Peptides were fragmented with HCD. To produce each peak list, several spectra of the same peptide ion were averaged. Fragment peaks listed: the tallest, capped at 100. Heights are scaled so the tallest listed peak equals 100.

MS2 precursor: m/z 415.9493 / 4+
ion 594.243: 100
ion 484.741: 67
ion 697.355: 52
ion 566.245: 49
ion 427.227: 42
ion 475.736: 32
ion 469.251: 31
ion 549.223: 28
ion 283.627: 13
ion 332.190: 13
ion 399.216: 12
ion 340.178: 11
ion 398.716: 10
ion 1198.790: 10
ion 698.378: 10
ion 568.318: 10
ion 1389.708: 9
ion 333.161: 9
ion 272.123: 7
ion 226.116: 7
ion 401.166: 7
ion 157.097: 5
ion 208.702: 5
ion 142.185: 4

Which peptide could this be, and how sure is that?
FN(-nh3)WYVDGVEVHNAK - very strong, 99%

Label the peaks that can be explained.
484.741 -> y9^2 | 697.355 -> y6 | 427.227 -> y8^2 | 475.736 -> y9-H2O^2 | 469.251 -> y4 | 332.190 -> y3 | 340.178 -> y6-H2O^2 | 398.716 -> y7^2 | 568.318 -> y5 | 272.123 -> int(VDG) | 401.166 -> int(DGVE) | 157.097 -> int(GV)

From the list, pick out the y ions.
y3, y4, y5, y6, y7, y8 and y9.

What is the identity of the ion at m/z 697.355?
The identity of the m/z 697.355 peak is y6: the last 6 residues (EVHNAK), charge 1+.